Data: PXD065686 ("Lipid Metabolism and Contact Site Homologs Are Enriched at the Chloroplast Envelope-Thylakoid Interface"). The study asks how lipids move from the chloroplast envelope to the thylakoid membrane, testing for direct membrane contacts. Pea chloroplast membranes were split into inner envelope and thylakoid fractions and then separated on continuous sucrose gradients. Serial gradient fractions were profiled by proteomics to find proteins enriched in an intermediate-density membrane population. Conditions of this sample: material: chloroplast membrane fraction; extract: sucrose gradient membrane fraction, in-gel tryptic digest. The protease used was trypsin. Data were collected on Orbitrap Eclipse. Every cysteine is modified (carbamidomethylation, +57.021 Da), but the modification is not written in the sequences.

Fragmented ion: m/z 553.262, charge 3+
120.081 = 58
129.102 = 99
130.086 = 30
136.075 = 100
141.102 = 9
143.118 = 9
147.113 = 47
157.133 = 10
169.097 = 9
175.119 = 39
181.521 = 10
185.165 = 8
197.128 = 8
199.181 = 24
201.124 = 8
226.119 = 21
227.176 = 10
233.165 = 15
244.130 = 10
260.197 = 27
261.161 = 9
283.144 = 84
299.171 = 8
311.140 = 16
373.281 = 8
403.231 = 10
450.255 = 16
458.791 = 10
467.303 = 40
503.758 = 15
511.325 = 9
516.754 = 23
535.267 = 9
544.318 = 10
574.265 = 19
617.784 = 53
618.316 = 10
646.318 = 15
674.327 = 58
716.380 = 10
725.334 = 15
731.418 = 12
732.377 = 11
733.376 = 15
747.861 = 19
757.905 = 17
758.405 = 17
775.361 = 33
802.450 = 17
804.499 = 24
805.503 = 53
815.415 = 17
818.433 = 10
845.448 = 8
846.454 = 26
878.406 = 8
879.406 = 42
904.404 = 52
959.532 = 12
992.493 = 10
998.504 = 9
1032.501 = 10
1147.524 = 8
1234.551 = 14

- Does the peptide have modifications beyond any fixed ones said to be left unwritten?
  None to report.

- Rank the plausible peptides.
  YFLSDKEENELDR (confident)

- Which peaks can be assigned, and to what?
  - 120.081: imm(F)
- 136.075: imm(Y)
- 175.119: y1
- 201.124: int(LS)
- 233.165: int(FL-CO)
- 244.130: int(DK)
- 261.161: int(FL)
- 283.144: a2
- 311.140: b2
- 403.231: y3
- 516.754: y8++
- 574.265: y9++
- 617.784: y10++
- 646.318: y5
- 674.327: y11++
- 747.861: y12++
- 775.361: y6
- 904.404: y7
- 1032.501: y8
- 1147.524: y9
- 1234.551: y10